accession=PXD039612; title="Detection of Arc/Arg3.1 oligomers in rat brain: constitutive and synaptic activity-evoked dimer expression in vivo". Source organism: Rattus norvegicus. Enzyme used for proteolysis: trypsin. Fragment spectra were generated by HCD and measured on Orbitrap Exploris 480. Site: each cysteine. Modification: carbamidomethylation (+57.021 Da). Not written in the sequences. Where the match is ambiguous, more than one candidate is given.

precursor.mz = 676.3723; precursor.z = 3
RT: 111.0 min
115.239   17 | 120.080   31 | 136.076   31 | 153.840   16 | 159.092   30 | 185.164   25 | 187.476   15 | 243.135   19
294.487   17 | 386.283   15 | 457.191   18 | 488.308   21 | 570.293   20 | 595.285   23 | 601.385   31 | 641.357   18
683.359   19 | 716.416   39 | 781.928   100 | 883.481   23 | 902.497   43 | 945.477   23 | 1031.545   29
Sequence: LVTPTEELLEWDIIEVK
Confidence: 0.90
Runners-up: -
PTMs: none; Molecular formula: C94H151N19O30; Calculated mass: 2026.0874 Da; Precursor neutral mass: 2026.095 Da
Peak assignments: [(159.092, "imm(W)"), (185.164, "a(2)"), (243.135, "internal EL"), (457.191, "internal PTEE"), (488.308, "y(4)"), (601.385, "y(5)"), (641.357, "b(6)"), (683.359, "internal PTEELL"), (716.416, "y(6)"), (883.481, "b(8)"), (902.497, "y(7)"), (1031.545, "y(8)")]